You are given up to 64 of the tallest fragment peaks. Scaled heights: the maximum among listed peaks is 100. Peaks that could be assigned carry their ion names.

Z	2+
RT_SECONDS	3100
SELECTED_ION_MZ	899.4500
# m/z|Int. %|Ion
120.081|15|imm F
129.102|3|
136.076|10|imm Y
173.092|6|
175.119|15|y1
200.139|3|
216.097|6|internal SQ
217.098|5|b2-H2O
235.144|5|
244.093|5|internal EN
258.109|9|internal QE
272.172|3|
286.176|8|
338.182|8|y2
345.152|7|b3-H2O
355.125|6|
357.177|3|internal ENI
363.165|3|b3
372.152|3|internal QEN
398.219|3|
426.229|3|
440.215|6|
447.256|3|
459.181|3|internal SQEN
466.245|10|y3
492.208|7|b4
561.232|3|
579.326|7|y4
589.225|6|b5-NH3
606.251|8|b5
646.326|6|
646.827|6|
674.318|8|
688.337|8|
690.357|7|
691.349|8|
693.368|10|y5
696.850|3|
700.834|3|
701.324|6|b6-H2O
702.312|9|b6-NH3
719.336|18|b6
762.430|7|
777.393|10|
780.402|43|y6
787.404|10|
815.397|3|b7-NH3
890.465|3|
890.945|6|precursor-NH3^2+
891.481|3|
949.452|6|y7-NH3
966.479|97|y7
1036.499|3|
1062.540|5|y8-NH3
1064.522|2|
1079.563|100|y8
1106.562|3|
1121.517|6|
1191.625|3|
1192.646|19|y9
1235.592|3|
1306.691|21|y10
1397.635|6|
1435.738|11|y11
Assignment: FSQENIIWSNLQYR
Probability correct: 0.99
Alternatives: none close
Modifications: none
Formula: C82H120N22O24
Mass error: +0.5 ppm
Bonds covered: 11 of 13
Measured neutral mass: 1796.885 Da
Residues whose order the peaks leave open: F1-Q3

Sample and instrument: Species of origin: Homo sapiens. These are HCD spectra.